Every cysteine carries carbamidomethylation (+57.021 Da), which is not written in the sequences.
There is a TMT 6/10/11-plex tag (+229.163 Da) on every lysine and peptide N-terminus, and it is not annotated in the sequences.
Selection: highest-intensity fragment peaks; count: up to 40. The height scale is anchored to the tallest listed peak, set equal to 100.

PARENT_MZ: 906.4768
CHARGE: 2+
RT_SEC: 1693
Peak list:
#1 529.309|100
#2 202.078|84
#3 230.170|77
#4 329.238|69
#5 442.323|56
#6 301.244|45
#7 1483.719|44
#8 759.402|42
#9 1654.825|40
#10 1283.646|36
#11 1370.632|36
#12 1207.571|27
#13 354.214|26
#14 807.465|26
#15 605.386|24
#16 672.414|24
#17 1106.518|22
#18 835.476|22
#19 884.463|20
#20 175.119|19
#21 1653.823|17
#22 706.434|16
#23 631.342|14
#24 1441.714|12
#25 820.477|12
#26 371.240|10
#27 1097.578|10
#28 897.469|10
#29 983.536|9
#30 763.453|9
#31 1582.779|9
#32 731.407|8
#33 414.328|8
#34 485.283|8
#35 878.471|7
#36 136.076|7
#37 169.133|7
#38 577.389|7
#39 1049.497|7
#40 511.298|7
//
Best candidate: VLYTGGYNADGTPVR (confident)
Modified residues: only the fixed ones
Precursor mass error: -1.4 ppm
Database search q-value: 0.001
Observed mass: 1810.939 Da
Stretches of unproven order: A9-D10, G11-T12, P13-V14
Assignments: 136.076 (immonium Y) | 175.119 (y1) | 230.170 (cleaved tag) | 301.244 (a1) | 329.238 (b1) | 354.214 (y3-NH3) | 371.240 (y3) | 414.328 (a2) | 442.323 (b2) | 511.298 (y5-H2O) | 529.309 (y5) | 577.389 (a3) | 605.386 (b3) | 706.434 (b4) | 763.453 (b5) | 820.477 (b6) | 897.469 (precursor-H2O(2+)) | 983.536 (b7) | 1049.497 (y10) | 1097.578 (b8) | 1106.518 (y11) | 1207.571 (y12) | 1283.646 (b10) | 1370.632 (y13) | 1441.714 (b12) | 1483.719 (y14)

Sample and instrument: The sample was obtained from Chryseobacterium sp. P567. Experimental condition: strain: WX1; material: cells; time: 24 h; medium: doxycycline degradation medium. The proteins were cleaved with trypsin. The instrument was Orbitrap Exploris 480, and the fragmentation method was HCD.